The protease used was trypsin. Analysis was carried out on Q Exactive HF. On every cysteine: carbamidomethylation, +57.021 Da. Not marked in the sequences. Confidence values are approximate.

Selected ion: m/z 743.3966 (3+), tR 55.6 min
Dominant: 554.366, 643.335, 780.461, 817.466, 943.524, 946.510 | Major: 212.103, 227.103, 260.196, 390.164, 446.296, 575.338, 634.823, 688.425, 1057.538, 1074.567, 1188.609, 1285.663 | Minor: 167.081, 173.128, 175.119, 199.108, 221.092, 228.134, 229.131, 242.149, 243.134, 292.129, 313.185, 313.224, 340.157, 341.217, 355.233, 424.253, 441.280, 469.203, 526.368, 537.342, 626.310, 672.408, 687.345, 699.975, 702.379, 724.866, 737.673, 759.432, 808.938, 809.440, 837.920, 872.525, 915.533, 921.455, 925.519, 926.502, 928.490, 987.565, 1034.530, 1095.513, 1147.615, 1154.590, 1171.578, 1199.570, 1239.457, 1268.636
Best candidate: KALQLPEYPNQEELQ(+0.98)SVLK, probability 99%
Elemental formula: C100H162N24O33 | Calculated monoisotopic mass: 2227.1736 Da | Share of listed intensity explained: 74% | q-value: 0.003 | Residues whose order the peaks leave open: K1-L3, P6-E7, S16-V17, L18-K19
Fragment matches: internal PE-CO at 199.108, internal PN at 212.103, internal PE at 227.103, internal LQ at 242.149, internal EL at 243.134, y2 at 260.196, internal ALQ at 313.185, b3 at 313.224, internal LQL at 355.233, internal PEY at 390.164, b4-NH3 at 424.253, b4 at 441.280, y4 at 446.296, internal PNQE at 469.203, a5 at 526.368, b5-NH3 at 537.342, b5 at 554.366, y5 at 575.338, y11-NH3^2+ at 634.823, y11^2+ at 643.335, y6 at 688.425, y12^2+ at 724.866, b7 at 780.461, y7 at 817.466, y14^2+ at 837.920, a8 at 915.533, b8-H2O at 925.519, b8-NH3 at 926.502, y8-H2O at 928.490, b8 at 943.524, y8 at 946.510, y9-NH3 at 1057.538, y9 at 1074.567, y10-NH3 at 1171.578, y10 at 1188.609, y11-NH3 at 1268.636, y11 at 1285.663